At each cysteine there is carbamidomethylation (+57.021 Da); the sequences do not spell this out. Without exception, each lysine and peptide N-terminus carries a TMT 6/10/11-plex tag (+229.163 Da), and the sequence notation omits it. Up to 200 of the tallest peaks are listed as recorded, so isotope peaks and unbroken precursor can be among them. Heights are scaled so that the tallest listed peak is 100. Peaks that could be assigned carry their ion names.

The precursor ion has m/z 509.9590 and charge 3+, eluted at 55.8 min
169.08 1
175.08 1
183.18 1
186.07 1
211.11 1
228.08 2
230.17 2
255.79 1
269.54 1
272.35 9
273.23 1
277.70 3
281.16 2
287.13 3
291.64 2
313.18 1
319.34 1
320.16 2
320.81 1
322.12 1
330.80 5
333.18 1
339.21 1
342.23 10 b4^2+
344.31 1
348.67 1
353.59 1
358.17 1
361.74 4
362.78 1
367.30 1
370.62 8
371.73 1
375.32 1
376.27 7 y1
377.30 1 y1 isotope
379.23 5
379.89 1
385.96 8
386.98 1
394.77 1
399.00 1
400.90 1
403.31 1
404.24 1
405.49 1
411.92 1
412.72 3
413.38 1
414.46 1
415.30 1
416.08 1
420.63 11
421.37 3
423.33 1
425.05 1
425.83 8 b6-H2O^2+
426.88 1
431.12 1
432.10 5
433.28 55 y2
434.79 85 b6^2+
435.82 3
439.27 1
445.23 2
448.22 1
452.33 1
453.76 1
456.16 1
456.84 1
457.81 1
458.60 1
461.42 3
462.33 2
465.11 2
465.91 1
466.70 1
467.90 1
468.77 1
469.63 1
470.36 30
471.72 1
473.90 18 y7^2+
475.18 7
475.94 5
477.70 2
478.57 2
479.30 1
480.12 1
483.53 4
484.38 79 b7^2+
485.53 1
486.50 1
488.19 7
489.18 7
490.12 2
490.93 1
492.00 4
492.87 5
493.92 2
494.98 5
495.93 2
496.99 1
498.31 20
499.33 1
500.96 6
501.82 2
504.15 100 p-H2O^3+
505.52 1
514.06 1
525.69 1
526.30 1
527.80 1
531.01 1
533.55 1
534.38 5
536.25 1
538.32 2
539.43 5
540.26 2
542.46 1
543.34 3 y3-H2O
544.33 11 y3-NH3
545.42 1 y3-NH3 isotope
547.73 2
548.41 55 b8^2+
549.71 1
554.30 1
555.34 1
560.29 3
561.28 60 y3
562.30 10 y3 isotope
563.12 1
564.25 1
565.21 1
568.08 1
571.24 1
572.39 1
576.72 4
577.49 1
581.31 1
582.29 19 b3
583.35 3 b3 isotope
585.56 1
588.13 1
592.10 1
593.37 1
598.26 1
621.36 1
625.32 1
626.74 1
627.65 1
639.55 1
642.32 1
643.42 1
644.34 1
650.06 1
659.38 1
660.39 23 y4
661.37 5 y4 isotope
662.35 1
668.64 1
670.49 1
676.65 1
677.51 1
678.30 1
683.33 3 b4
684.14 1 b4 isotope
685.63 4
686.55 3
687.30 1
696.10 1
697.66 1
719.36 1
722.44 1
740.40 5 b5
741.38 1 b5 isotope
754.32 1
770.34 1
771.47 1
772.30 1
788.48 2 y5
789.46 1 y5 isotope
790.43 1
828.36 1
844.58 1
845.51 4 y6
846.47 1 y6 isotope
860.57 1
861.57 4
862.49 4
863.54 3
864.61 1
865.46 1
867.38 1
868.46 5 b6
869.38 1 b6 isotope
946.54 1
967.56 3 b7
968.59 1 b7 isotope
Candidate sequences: {"NTHTGQVQGK": "secure"}
Mods: only the fixed ones
Chemical formula: C59[13C]8H112N18[15N]2O20
Monoisotopic mass: 1526.8571 Da
Precursor error: -1.3 ppm
Intensity explained: 65%
Bonds covered: 7 of 9
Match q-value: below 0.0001
Source protein: Carboxylic ester hydrolase (Ces2g, A6IYL4)
Protein positions: 37-46
Taxon: Rattus norvegicus
Residues whose order the peaks leave open: N1-H3

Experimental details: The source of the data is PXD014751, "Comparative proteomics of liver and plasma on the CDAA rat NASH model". Species sampled: Rattus norvegicus. Sample details: strain: Han Wistar (RjHan:WI); time: 12 weeks on diet; diet: CDAA and CSAA animals mixed in one TMT plex. The digestion used trypsin. Which instrument and fragmentation? Orbitrap Fusion Lumos and CID. MS2 resolution: low (0.5 m/z tolerance).